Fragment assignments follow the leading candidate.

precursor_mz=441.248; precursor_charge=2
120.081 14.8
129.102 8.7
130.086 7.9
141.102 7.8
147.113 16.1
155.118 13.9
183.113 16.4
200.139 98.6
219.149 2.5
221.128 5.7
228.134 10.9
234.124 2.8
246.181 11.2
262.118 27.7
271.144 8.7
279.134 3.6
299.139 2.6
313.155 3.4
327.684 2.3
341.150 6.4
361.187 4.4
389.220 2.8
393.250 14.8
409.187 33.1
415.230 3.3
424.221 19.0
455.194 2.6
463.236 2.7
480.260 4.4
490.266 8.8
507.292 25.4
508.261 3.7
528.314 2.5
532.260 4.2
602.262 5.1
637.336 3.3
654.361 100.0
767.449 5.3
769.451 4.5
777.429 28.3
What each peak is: imm F 120.081 | y1-H2O 129.102 | y1-NH3 130.086 | y1 147.113 | a2 200.139 | b2 228.134 | int FN-CO 234.124 | y2 246.181 | int FN 262.118 | y5(2+) 327.684 | int NFV 361.187 | y3 393.250 | int FNF 409.187 | y4-NH3 490.266 | y4 507.292 | y5-NH3 637.336 | y5 654.361 | y6 767.449
Interpretation: NIFNFVK
P(correct): 0.99
Modified residues: none
Elemental formula: C43H64N10O10
Intensity explained: 72%
Backbone bonds with an ion: 6 of 6
Source protein: DUF3857 domain-containing protein (Celly_2268, F0RG97)
Protein's organism: Cellulophaga lytica
Order not fixed by the main ion series: none

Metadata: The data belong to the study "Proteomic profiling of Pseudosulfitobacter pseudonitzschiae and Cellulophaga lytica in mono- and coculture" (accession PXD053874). Species in the dataset: Cellulophaga lytica and Pseudosulfitobacter pseudonitzschiae. Recorded for this sample: material: cells from agar colonies; medium: RMAR agar (1.2% agar). Proteins were proteolysed with trypsin. Precursors were fragmented using HCD; instrument: Orbitrap Exploris 480.